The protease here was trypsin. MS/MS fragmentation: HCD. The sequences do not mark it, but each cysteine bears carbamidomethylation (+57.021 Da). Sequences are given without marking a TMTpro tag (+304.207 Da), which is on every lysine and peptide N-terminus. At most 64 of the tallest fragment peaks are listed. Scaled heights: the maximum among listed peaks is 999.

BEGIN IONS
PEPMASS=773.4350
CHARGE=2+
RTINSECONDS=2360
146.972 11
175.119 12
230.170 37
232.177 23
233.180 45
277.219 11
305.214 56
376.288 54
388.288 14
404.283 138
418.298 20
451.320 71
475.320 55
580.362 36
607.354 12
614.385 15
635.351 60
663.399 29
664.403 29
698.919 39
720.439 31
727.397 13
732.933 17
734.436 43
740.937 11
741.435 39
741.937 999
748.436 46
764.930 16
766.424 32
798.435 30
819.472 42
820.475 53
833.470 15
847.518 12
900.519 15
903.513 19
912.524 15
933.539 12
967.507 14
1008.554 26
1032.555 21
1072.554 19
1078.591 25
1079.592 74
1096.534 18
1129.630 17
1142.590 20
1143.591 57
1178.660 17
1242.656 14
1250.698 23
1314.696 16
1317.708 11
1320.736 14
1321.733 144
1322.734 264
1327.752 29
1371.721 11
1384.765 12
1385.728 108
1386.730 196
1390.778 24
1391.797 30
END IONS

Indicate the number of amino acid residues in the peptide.
8 residues.

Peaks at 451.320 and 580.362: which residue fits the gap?
Gap of 129.042 observed, consistent with residue mass 129.043 for glutamate (E).

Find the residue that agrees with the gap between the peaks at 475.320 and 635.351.
For a gap of 160.031, the match is cysteine (C) with carbamidomethylation, with residue mass 160.031.

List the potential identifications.
VACIAM[Oxidation]EK
How sure: almost certain

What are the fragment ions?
{"451.32": "y1+", "580.36": "y2+", "727.40": "y3+", "798.44": "y4+", "1142.59": "y7+", "404.28": "b1+", "475.32": "b2+", "635.35": "b3+", "748.44": "b4+", "819.47": "b5+", "663.40": "y3-CH4SO+", "734.44": "y4-CH4SO+", "847.52": "y5-CH4SO+", "1078.59": "y7-CH4SO+", "376.29": "a1+", "607.35": "a3+", "720.44": "a4+", "741.44": "p-CH4SO++", "764.93": "p-NH3++", "305.21": "cleaved tag"}

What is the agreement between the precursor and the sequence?
The mass error is +0.2 ppm, as the calculated m/z is 773.4349.

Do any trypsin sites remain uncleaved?
Missed cleavages: none.